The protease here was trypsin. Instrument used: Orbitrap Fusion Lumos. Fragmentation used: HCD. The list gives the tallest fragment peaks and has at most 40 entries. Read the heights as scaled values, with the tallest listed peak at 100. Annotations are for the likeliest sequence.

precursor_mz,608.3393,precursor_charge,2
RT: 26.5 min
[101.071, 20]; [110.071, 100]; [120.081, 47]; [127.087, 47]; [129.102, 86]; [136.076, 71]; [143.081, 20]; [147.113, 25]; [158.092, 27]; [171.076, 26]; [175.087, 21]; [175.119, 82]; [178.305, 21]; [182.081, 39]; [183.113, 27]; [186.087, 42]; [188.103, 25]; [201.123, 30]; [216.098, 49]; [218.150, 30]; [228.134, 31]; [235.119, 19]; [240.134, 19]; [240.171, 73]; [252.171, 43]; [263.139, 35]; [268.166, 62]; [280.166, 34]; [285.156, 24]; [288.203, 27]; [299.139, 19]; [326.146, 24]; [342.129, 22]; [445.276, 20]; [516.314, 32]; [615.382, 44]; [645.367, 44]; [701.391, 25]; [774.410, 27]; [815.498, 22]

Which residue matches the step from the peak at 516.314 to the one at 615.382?
The distance between the peaks is 99.068, which fits the residue mass of valine (V), 99.068.

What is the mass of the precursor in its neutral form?
The m/z less the proton mass (1.00728), all multiplied by 2, is 1214.664 Da.

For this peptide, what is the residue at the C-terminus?
Residue: lysine (K).

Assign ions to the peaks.
y1-H2O = 129.102 | y1 = 147.113 | a2 = 188.103 | y2-NH3 = 201.123 | b2 = 216.098 | y2 = 218.150 | y4 = 445.276 | y5 = 516.314 | y6 = 615.382 | y8 = 815.498

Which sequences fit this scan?
- NTNASIVANLAK 99%

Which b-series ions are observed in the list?
b2.

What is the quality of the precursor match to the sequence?
The expected m/z is 608.3382, making the error +1.8 ppm.

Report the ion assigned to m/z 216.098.
The annotation at m/z 216.098 is b2, which stands for the first 2 residues (NT), charge 1+.

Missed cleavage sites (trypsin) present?
No site was missed.